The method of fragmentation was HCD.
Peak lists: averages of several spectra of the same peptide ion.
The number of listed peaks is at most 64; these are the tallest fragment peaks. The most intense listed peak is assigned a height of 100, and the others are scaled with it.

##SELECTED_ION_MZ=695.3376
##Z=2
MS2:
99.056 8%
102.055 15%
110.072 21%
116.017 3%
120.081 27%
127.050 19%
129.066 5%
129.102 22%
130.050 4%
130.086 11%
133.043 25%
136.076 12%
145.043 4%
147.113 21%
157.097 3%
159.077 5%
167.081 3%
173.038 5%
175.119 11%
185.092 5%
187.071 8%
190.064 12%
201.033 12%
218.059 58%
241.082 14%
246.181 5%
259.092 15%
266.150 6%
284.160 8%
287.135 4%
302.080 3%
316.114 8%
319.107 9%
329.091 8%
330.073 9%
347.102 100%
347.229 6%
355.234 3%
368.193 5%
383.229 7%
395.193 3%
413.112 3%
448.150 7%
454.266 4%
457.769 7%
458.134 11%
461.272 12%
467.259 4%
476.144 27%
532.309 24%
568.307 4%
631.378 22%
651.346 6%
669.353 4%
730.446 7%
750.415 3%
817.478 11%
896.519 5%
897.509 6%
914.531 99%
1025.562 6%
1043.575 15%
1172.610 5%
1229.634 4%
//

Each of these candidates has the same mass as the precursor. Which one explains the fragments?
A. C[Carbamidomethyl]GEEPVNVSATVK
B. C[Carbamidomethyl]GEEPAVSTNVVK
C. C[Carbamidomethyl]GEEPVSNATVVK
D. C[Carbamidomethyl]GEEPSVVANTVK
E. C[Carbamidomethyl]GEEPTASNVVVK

D, sequence C[Carbamidomethyl]GEEPSVVANTVK.

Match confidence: firm
Peak annotations: 147.113 (y1 +K), 246.181 (y2 +V), 347.229 (y3 +T), 461.272 (y4 +N), 532.309 (y5 +A), 631.378 (y6 +V), 730.446 (y7 +V), 817.478 (y8 +S), 914.531 (y9 +P), 457.769 (y9^2), 1043.575 (y10 +E), 1172.610 (y11 +E), 1229.634 (y12 +G), 218.059 (b2 +C[Carbamidomethyl]G), 347.102 (b3 +E), 476.144 (b4 +E), 129.102 (y1-H2O), 130.086 (y1-NH3), 896.519 (y9-H2O), 897.509 (y9-NH3), 1025.562 (y10-H2O), 329.091 (b3-H2O), 458.134 (b4-H2O), 133.043 (a1), 190.064 (a2), 319.107 (a3), 448.150 (a4), 157.097 (int. PS-CO), 159.077 (int. GE-CO), 167.081 (int. PS-H2O), 185.092 (int. PS), 187.071 (int. GE), 241.082 (int. EE-H2O), 259.092 (int. EE), 266.150 (int. PSV-H2O), 284.160 (int. PSV), 287.135 (int. ANT), 316.114 (int. GEE), 383.229 (int. PSVV), 454.266 (int. PSVVA), 568.307 (int. PSVVAN), 102.055 (immonium E)